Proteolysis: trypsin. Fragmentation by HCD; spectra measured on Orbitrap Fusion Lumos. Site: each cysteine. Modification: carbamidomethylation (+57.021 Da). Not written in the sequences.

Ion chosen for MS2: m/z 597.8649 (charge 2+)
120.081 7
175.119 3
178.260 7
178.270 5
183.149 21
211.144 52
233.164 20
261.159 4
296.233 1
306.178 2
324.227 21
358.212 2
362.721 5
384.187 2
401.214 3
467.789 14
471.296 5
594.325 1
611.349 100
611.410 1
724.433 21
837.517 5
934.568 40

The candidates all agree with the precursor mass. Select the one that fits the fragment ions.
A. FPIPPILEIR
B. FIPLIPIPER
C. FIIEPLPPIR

B

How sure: 99%
Marked peaks: 175.119 [y(1)]; 401.214 [y(3)]; 611.349 [y(5)]; 306.178 [y(5)++]; 724.433 [y(6)]; 362.721 [y(6)++]; 837.517 [y(7)]; 934.568 [y(8)]; 467.789 [y(8)++]; 261.159 [b(2)]; 358.212 [b(3)]; 471.296 [b(4)]; 384.187 [y(3)-NH3]; 594.325 [y(5)-NH3]; 233.164 [a(2)]; 183.149 [internal IP-CO]; 211.144 [internal IP]; 324.227 [internal IPL]; 120.081 [imm. F]